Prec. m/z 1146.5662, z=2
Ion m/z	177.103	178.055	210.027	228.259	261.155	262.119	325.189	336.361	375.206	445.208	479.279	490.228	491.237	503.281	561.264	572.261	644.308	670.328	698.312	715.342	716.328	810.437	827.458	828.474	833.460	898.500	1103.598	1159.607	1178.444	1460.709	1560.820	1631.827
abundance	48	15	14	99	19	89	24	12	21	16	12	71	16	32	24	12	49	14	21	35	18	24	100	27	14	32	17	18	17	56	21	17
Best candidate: [+57.0215]-FGLDATAVGDEGGFAPNILENK
Estimated confidence: weak
Fragment ions: 177.103 (a1+), 261.155 (y2+), 262.119 (b2+), 325.189 (internal-PNI), 375.206 (b3+), 490.228 (b4+), 503.281 (y4+), 561.264 (b5+), 644.308 (b6-H2O+), 715.342 (b7-H2O+), 810.437 (y7-NH3+), 827.458 (y7+), 898.500 (y8+), 1159.607 (y11+), 1460.709 (y14+)

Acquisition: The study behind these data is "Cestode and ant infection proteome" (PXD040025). Source organism: Temnothorax nylanderi. The digest was prepared with trypsin. Measured on Q Exactive HF (HCD).